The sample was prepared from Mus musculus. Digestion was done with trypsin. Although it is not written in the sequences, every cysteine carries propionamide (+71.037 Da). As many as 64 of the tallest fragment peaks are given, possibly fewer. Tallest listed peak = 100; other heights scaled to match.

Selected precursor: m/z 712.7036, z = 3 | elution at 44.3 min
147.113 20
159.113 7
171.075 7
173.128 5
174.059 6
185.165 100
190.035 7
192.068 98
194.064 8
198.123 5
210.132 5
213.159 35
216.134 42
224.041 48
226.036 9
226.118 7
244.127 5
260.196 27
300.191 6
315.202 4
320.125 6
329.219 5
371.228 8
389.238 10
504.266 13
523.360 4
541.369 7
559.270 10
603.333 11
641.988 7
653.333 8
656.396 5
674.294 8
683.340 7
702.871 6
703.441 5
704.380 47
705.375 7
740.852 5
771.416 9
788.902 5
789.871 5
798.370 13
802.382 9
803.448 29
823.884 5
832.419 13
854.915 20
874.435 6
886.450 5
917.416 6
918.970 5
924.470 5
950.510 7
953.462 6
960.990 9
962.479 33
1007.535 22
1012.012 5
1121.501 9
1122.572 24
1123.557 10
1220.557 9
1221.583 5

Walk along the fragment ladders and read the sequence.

The precursor's neutral mass is 2135.089 Da, given m/z 712.7036 and charge 3+.

With water plus a proton (19.018) as the starting point, the y ladder from the C-terminus reads:
y1 147.113: +128.095 = K
y2 260.196: +113.083 = L/I
y3 389.238: +129.042 = E
y4 504.266: +115.028 = D
y5 603.333: +99.067 = V
y6 704.380: +101.047 = T
y7 803.448: +99.068 = V
y8 950.510: +147.062 = F
y9 1007.535: +57.025 = G
y10 1122.572: +115.037 = D
From: last y ion; to: whole peptide (MH+); difference: 1013.52 = a gap, not read here

Series: b; read from: N-terminus; start: a proton (1.007):
b2 213.159: +212.152 = possibly L/I + V
b3 300.191: +87.032 = S
b5 541.369: +241.178 = possibly K + L/I
b6 656.396: +115.027 = D
b7 771.416: +115.020 = D
b8 886.450: +115.034 = D

Joining the ladders at b 886.450 and y 1122.572: 128.08 = K

From these steps alone: {212.152}S{241.178}DDDKDGFVTVDELK. I and L are not distinguished.

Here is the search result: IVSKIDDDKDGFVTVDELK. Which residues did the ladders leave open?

IV weighs 212.152, for the gap of 212.152.
KI weighs 241.179, for the gap of 241.178.
Its calculated mass is 2135.100 Da, and the precursor gives 2135.089.

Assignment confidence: 99%
Identified fragments:
ion	m/z
y1	147.113
a2	185.165
int(SK-H2O)	198.123
b2	213.159
int(SK)	216.134
int(DK)	244.127
y2	260.196
b3	300.191
int(VSK)	315.202
int(DGF)	320.125
int(SKI)	329.219
y3-H2O	371.228
y3	389.238
y4	504.266
b5-H2O	523.360
b5	541.369
y5	603.333
y17^3	641.988
b6	656.396
y12^2	683.340
y6	704.380
y13^2	740.852
b7	771.416
y14^2	798.370
y7	803.448
y15^2	854.915
b16^2	874.435
b8	886.450
y16^2	918.970
y8	950.510
y17^2	962.479
y9	1007.535
y18^2	1012.012
y10	1122.572